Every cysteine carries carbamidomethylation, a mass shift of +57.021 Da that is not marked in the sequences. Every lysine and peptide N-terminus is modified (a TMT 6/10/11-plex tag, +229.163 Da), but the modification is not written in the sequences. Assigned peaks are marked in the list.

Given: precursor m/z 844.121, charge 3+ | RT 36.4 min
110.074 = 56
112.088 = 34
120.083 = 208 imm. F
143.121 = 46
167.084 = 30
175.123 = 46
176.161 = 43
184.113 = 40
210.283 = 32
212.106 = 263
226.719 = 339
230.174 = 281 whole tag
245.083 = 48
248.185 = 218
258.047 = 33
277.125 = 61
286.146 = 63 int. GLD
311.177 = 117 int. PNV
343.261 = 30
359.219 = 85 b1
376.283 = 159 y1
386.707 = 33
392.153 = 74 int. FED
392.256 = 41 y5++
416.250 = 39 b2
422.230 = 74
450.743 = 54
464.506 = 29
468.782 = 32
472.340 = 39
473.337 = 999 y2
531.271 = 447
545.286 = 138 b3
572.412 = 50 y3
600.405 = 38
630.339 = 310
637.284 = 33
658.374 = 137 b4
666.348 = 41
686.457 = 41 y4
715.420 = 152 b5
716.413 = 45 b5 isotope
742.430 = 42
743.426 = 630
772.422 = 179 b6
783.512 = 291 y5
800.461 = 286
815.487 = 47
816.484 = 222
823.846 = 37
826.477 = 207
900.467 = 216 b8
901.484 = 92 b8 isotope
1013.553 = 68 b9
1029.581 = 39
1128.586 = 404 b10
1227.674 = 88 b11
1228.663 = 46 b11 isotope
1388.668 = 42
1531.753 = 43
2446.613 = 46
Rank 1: EGEIGGAGLDVFEDEPNVPK
Confidence: secure, 99%
Could also be: none in contention
Modified residues: only the fixed ones
Chemical formula: C106[13C]8H178N24[15N]2O38
Explained intensity: 50%
Cleavages seen: 15 of 19
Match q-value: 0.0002
Precursor neutral mass: 2529.341 Da

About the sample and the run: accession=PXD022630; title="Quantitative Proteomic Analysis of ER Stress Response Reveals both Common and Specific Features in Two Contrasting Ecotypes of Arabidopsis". organism=Arabidopsis thaliana. Cleaved with trypsin. Mass spectrometer Q Exactive, fragmentation HCD.